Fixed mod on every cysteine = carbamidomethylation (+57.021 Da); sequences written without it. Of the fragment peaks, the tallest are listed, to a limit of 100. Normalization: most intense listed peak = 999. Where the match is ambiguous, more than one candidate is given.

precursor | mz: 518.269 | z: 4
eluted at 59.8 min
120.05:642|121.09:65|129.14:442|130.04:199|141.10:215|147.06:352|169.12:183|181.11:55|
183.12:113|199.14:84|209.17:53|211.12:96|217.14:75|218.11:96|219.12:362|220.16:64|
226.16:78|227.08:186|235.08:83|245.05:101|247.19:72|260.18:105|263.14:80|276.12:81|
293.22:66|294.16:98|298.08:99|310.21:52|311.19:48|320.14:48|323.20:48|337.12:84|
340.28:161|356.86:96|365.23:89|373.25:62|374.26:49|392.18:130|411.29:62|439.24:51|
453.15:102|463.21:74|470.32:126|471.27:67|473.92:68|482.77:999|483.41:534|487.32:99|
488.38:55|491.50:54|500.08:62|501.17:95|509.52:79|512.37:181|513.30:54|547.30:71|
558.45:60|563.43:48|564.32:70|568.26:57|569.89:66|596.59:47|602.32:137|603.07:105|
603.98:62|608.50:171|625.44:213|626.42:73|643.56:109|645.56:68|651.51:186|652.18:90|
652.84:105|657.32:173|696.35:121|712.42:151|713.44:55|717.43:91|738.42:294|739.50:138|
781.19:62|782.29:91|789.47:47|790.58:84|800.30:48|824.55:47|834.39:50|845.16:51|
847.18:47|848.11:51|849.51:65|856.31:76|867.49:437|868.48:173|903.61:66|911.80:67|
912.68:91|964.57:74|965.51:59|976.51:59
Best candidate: LVVADREEVEQEADNILK
Confidence: 0.80
Other candidates: EKDDMETKLLHLEDVVR, 0.15
Observed mass: 2069.047 Da
Annotation under the best match: 147.06 is y1, 260.18 is y2, 373.25 is y3, 487.32 is y4, 602.32 is y5, 392.18 is b7^2+, 849.51 is b15^2+, 129.14 is y1-18, 294.16 is b3-18, 365.23 is b4-18, 470.32 is y4-17 or a5

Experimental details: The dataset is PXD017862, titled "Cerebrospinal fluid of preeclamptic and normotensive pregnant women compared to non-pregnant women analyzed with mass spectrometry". The sample analysed here came from Homo sapiens. Sample conditions: material: cerebrospinal fluid; clinical group: non-pregnant. The peptides result from digestion with trypsin. Acquisition: HCD on Orbitrap Fusion Lumos. Expect fragment mass errors of up to 0.5 m/z.